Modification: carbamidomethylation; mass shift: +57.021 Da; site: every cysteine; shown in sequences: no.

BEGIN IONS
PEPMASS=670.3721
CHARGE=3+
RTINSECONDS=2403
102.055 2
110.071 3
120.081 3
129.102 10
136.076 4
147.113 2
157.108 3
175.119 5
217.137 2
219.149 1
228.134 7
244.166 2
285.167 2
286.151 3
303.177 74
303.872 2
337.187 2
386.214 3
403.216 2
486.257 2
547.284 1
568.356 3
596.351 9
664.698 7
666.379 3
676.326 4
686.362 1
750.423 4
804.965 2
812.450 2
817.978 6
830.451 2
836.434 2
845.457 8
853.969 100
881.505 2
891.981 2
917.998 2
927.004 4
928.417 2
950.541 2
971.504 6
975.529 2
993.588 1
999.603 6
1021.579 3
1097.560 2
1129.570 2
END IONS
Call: RASAPLPGLSAPGRLFDQR
Certainty: 99%
Chemical formula: C88H145N29O25 | Monoisotopic mass: 2008.0966 Da | Error: -1.1 ppm | Share of listed intensity explained: 78% | Cleavages seen: 9 of 18 | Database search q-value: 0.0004 | From protein: Heat shock protein beta-6 (HSPB6, O14558) | Protein's organism: Homo sapiens | Measured neutral mass: 2008.094 Da | Order taken from the database: A2-A4, P5-L6, P7-G8, L9-S10, P12-R14, L15-D17
Explained peaks:
b_17^2 853.969
y_2 303.177
b_6 596.351
b_17-NH3^2 845.457
precursor-NH3^3 664.698
y_8-NH3 971.504
y_1 175.119
y_18^2 927.004
b_8 750.423
F immonium 120.081
y_1-H2O 157.108
b_14^2 666.379
b_11 1021.579
a_6 568.356
y_2-NH3 286.151
b_4 386.214
y_2-H2O 285.167
y_15^2 812.450
y_8-NH3^2 486.257
b_10 950.541
b_18^2 917.998
y_10-NH3 1129.570
a_11 993.588
int(PGRLFD) 686.362

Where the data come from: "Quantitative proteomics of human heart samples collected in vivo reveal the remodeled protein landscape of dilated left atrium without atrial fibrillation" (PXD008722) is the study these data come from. Taxonomy: Homo sapiens. The sample: material: right atrium biopsy; clinical group: mitral valve regurgitation; fraction: 6. The proteins were cleaved with trypsin. Fragmentation: HCD; instrument: Q Exactive.